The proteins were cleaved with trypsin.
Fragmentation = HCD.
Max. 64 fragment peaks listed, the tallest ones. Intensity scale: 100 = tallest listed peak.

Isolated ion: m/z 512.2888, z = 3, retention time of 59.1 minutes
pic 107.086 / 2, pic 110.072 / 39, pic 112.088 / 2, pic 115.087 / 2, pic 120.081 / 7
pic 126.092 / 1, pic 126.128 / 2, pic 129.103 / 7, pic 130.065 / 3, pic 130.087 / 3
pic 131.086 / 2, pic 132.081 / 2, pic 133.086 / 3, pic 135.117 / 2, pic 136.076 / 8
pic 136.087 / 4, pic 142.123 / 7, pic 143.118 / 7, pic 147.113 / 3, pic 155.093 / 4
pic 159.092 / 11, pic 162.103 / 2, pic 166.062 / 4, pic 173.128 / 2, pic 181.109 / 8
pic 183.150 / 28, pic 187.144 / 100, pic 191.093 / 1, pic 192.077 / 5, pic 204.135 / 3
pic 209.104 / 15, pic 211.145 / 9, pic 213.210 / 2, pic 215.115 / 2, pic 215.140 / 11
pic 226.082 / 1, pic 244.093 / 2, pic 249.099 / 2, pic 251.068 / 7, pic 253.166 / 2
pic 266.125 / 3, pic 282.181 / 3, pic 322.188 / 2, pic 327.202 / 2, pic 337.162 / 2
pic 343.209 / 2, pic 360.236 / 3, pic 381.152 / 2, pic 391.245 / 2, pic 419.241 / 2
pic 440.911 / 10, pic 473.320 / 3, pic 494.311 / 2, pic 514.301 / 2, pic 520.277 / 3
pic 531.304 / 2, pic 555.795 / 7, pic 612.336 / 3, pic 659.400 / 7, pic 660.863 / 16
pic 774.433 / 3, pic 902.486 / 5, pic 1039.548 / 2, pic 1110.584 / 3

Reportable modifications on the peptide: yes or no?
Negative.

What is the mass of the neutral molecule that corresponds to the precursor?
That works out to 1533.845 Da: (m/z − 1.00728) × 3.

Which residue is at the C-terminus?
Lysine, K.

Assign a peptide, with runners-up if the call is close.
TLPIAHQDWLRGK - 99%

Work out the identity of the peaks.
110.072 [immonium H], 112.088 [immonium R-NH3], 129.103 [y1-H2O], 130.087 [y1-NH3], 147.113 [y1], 159.092 [immonium W], 181.109 [internal AH-CO], 183.150 [internal LP-CO], 187.144 [a2], 204.135 [y2], 209.104 [internal AH], 211.145 [internal LP], 215.140 [b2], 244.093 [internal QD], 266.125 [internal HQ], 282.181 [internal PIA], 322.188 [internal IAH], 337.162 [internal AHQ], 343.209 [y3-NH3], 360.236 [y3], 381.152 [internal HQD], 419.241 [internal PIAH], 440.911 [y11^3+], 473.320 [y4], 520.277 [y8^2+], 555.795 [y9^2+], 612.336 [y10^2+], 659.400 [y5], 660.863 [y11^2+], 774.433 [y6], 902.486 [y7], 1039.548 [y8], 1110.584 [y9]